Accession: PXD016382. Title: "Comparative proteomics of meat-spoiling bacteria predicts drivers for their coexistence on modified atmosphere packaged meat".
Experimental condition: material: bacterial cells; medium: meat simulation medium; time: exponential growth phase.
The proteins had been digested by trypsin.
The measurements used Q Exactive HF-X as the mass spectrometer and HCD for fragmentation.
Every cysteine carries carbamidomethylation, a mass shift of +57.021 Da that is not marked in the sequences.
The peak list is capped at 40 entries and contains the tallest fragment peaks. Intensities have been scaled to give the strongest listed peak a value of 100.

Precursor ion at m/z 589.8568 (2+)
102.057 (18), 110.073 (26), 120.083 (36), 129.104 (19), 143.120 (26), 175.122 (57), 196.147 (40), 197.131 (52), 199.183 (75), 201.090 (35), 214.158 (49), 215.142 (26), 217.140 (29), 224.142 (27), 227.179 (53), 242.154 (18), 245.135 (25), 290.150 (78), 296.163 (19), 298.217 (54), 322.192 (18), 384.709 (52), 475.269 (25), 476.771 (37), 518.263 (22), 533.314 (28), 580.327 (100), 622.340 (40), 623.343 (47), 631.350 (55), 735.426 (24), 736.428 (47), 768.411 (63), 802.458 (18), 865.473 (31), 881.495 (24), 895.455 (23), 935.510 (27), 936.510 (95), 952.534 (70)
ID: IIALHLLDDR - near certain, 99%
PTMs: none | Theoretical neutral mass: 1177.6819 Da | Precursor error: +14.5 ppm | Share of listed intensity explained: 46% | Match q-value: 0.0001 | From protein: Peptide deformylase (defB, A0A1D2K9P2) | Position in protein: 72-81 | Protein's organism: Brochothrix thermosphacta | Measured neutral mass: 1177.699 Da
Peak identities:
  110.07 H immonium
  175.12 y1
  199.18 a2
  227.18 b2
  290.15 y2
  298.22 b3
  322.19 internal ALH
  384.71 y6(2+)
  476.77 y8(2+)
  518.26 y4
  533.31 y9(2+)
  631.35 y5
  768.41 y6
  881.50 y7
  935.51 y8-NH3
  952.53 y8